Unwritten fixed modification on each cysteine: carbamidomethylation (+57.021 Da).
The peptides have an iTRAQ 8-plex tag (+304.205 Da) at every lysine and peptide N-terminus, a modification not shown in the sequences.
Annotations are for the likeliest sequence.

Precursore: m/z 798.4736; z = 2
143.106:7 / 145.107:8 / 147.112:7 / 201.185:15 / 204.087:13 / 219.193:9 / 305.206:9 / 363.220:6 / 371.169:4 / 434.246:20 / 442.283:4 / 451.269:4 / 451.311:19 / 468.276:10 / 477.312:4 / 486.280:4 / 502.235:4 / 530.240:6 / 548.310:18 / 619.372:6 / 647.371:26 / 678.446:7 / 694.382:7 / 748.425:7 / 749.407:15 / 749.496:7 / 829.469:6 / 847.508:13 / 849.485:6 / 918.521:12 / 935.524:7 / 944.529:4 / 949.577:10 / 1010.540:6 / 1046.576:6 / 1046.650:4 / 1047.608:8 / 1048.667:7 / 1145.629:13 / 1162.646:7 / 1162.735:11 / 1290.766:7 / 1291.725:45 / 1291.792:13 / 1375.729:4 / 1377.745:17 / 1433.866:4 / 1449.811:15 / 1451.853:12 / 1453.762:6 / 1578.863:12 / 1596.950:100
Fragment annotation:
- y1 +K, 451.311
- y3 +QV, 678.446
- y4 +A, 749.496
- y7 +VTV, 1048.667
- b3 +ENV, 647.371
- b4 +T, 748.425
- b6 +VA, 918.521
- b7 +Q, 1046.576
- b8 +V, 1145.629
- b5-H2O, 829.469
- a3, 619.372
Proposed peptide: ENVTVAQVK [very high, 99%]
Calculated mass: 1594.9504 Da
Intensity explained: 19%
Cleavages seen: 7 of 8
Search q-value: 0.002

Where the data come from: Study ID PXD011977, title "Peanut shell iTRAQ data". Sample from Arachis hypogaea. Sample conditions: run type: fraction series; material: shell; extract: high-pH reversed-phase peptide fraction; itraq channels: mixed treatment conditions. Proteolysis: trypsin. Recorded on TripleTOF 5600.